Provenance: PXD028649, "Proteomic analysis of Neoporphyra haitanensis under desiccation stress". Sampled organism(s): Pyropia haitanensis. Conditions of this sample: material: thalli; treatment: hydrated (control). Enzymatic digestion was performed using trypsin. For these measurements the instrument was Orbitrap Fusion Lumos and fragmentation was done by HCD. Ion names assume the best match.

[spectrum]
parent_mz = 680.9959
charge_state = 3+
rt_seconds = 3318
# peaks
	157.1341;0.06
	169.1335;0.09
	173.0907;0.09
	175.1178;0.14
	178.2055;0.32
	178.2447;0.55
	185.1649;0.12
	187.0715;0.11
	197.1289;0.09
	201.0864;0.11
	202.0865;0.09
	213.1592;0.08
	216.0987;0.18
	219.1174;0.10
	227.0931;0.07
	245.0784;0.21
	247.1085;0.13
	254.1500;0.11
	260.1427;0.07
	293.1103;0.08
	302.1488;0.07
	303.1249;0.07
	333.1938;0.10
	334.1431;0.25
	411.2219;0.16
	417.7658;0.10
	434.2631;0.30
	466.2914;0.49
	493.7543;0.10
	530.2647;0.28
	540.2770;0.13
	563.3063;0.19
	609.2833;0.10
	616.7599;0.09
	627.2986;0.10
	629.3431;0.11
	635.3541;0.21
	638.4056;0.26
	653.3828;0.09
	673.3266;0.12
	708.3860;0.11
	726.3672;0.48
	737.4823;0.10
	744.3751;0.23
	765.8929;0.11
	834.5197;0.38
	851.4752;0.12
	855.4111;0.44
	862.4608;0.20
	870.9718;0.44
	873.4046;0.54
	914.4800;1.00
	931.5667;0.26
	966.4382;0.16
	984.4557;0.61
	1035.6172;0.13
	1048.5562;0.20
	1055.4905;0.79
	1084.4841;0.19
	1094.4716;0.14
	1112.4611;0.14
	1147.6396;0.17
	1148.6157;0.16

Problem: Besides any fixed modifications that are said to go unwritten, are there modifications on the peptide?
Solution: Yes. Present: oxidation on M1.

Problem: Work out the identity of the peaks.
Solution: 434.26 is y4, 563.31 is y5 +E, 726.37 is y6 +Y, 855.41 is y7 +E, 984.46 is y8 +E, 1055.49 is y9 +A, 247.11 is b2 +M[Oxidation]V, 334.14 is b3 +S, 530.26 is b5 +PV, 873.40 is b8 +VDE, 966.44 is y8-H2O, 219.12 is a2, 411.22 is int(PVVD)

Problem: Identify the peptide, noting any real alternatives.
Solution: M[Oxidation]VSPVVDEIAEEYESSIK, 0.99